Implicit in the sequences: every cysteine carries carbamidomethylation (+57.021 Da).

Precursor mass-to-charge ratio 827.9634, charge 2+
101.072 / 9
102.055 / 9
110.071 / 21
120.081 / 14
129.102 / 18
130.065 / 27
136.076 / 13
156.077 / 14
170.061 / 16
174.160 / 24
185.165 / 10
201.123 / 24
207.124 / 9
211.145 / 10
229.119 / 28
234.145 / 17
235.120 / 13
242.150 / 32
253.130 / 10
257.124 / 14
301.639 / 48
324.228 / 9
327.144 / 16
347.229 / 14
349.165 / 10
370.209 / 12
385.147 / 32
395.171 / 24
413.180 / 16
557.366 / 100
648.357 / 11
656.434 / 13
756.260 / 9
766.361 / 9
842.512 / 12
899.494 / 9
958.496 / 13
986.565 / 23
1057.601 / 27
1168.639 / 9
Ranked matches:
- EVLQQAGSWVPLLSK	0.99
Modified residues: none; Molecular formula: C76H123N19O22; Calculated monoisotopic mass: 1653.9090 Da; Mass error: +2.0 ppm; Cleavages seen: 8 of 14; From protein: Secreted frizzled-related protein 2 (sfrpx.L, A0A1L8HJN4)
Labelled peaks: 234.15 y2 +SK; 347.23 y3 +L; 557.37 y5 +PL; 656.43 y6 +V; 842.51 y7 +W; 986.57 y9 +GS; 1057.60 y10 +A; 229.12 b2 +EV; 129.10 y1-H2O; 1168.64 y11-NH3; 648.36 y12-H2O(2+); 102.06 a1; 201.12 a2; 257.12 internal QAG; 324.23 internal PLL; 370.21 internal LQQ; 101.07 immonium Q

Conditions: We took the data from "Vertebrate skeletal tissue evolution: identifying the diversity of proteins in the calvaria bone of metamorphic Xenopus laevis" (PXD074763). Species sampled: Xenopus laevis. Sample conditions: material: calvaria bone (frontoparietal); time: stage NF60 (metamorphic tadpole). Digested with trypsin. Mass spectrometer: Q Exactive HF-X. Fragmentation method: HCD.